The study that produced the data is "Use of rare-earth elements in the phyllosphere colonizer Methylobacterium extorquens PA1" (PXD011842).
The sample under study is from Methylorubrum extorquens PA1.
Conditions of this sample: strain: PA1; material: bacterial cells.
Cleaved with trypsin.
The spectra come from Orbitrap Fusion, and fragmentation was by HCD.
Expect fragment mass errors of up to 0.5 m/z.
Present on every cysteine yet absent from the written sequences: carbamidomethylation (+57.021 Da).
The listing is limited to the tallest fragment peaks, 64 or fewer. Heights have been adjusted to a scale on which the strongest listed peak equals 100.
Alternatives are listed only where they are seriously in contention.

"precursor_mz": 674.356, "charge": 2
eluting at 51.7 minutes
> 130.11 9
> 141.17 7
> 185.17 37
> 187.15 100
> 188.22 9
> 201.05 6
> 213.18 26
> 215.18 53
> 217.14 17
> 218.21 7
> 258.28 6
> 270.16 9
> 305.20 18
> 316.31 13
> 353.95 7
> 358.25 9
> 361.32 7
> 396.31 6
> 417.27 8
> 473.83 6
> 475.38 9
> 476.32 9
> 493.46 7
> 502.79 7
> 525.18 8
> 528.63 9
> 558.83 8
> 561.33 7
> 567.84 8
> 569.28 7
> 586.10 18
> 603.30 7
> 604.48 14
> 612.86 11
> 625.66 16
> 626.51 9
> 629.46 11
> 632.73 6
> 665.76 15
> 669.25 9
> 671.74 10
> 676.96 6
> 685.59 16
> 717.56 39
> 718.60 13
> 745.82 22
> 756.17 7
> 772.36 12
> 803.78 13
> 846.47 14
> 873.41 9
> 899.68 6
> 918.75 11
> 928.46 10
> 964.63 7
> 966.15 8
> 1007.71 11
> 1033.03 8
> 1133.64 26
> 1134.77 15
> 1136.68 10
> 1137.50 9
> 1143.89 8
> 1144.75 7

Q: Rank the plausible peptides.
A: TLTDAEIEAVSAK
ID confidence: very strong, 99%
Alternative assignments: nothing close

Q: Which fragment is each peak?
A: 130.11 y(1)-17; 187.15 a(2); 215.18 b(2); 218.21 y(2); 305.20 y(3); 316.31 b(3); 475.38 y(5); 603.30 a(6); 604.48 y(6); 717.56 y(7); 718.60 y(7) isotope; 846.47 y(8); 873.41 b(8); 899.68 y(9)-18; 1133.64 y(11); 1134.77 y(11) isotope

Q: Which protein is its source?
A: Phenylalanine--tRNA ligase beta subunit (pheT, A0AAX3WMI9), residues 780 to 792; it is shared, with other genes numbering 1.

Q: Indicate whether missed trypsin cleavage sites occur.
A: The peptide contains none.

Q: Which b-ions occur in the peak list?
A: b2, b3 and b8.